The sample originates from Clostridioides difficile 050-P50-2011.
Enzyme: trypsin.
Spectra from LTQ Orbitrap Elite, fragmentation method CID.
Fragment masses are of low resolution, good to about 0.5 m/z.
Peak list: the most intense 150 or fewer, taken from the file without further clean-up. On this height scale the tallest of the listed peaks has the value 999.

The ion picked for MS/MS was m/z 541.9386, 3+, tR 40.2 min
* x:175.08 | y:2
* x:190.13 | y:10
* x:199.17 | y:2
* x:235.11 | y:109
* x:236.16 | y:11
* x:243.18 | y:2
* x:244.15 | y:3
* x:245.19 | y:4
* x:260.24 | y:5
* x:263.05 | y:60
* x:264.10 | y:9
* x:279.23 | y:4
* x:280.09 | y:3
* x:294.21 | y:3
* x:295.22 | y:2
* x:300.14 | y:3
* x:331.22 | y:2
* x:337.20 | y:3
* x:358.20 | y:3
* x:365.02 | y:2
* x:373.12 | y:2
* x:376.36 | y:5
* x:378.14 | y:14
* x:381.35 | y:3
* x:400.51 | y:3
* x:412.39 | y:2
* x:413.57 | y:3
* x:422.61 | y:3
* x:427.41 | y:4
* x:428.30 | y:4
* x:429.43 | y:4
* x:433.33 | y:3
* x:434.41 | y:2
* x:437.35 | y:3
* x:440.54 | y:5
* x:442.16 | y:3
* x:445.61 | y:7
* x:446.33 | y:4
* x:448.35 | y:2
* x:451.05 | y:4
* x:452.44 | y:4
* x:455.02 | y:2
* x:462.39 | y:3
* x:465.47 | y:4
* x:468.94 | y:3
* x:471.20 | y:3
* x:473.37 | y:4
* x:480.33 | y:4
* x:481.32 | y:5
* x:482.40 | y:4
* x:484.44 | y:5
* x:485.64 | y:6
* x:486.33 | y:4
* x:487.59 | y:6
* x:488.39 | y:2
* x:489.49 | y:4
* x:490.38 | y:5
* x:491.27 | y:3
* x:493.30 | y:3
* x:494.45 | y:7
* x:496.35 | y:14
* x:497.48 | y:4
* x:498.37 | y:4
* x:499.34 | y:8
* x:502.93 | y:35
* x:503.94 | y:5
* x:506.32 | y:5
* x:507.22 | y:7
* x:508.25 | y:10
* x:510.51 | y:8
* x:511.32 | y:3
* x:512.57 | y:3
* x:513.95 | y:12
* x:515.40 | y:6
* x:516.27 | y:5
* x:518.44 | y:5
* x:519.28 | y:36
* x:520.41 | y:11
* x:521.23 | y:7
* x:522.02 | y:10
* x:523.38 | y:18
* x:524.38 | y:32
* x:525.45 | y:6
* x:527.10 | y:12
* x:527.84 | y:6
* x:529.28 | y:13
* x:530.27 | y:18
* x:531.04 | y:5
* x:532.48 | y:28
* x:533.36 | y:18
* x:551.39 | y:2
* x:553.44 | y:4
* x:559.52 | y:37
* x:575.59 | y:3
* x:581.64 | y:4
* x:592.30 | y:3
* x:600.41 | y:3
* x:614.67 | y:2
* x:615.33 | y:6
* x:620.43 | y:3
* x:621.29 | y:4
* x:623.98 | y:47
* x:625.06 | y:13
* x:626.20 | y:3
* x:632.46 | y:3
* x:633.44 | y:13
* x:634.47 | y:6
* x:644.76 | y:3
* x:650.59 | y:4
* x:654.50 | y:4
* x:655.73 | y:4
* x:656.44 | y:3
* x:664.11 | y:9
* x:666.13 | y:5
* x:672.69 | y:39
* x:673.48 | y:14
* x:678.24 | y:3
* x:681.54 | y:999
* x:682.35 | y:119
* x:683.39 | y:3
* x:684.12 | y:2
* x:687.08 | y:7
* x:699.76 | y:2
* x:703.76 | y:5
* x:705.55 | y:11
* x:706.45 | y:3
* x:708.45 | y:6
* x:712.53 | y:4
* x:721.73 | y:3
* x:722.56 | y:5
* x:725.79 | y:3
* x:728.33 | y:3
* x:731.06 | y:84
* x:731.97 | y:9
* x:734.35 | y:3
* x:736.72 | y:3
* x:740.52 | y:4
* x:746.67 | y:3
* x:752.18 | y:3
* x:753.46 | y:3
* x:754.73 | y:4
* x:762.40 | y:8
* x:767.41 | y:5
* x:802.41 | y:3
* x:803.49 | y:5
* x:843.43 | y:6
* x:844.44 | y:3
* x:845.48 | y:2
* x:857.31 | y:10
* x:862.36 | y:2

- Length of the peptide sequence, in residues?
  The peptide has 13 residues.

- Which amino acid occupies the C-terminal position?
  The residue is lysine (K).

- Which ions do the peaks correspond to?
  y4 519.28, y8²⁺ 502.93, y9²⁺ 559.52, y10²⁺ 623.98, y11²⁺ 681.54, y12²⁺ 731.06, b2 263.05, a2 235.11, y4 iso1 520.41

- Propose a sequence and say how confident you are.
  YVDELNKENPQFK - almost certain, 99%

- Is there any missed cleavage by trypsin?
  1 missed, following K7.

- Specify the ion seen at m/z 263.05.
  m/z 263.05 is identified as b2, representing the first 2 residues (YV), charge 1+.